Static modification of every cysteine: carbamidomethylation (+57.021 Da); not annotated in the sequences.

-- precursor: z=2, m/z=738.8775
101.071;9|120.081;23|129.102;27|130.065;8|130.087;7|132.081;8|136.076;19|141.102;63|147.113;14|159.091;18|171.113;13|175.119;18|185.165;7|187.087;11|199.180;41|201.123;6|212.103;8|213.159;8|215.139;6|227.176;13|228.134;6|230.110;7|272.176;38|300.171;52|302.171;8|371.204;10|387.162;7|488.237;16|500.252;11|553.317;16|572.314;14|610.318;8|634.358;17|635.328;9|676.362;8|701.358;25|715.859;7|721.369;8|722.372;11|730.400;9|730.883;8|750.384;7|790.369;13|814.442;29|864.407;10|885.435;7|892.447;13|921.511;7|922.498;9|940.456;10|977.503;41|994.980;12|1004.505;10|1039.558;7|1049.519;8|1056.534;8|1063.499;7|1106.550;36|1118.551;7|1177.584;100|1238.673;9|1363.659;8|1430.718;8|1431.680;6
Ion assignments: y3 +PSV 302.17 | y5 +NR 572.31 | y6 +E 701.36 | y7 +L 814.44 | y8 +Y 977.50 | y9 +E 1106.55 | y10 +A 1177.58 | y11 +W 1363.66 | b2 +IW 300.17 | b3 +A 371.20 | b4 +E 500.25 | a2 272.18 | Y immonium 136.08 | W immonium 159.09
Candidates, best first:
- IWAEYLENRPSV	99%
Mods: none
Molecular formula: C68H101N17O20
Calculated mass: 1475.7409 Da
Mass error: -0.3 ppm
Bond coverage: 8 of 11
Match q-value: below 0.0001
Source protein: C_GCAxxG_C_C family protein (DW712_20685, A0A3E4IL39)
Location: 142-153
Protein's organism: Bacteroides intestinalis
Measured neutral mass: 1475.740 Da

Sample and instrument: Digested with trypsin. Fragmentation by HCD; spectra measured on Orbitrap Exploris 480.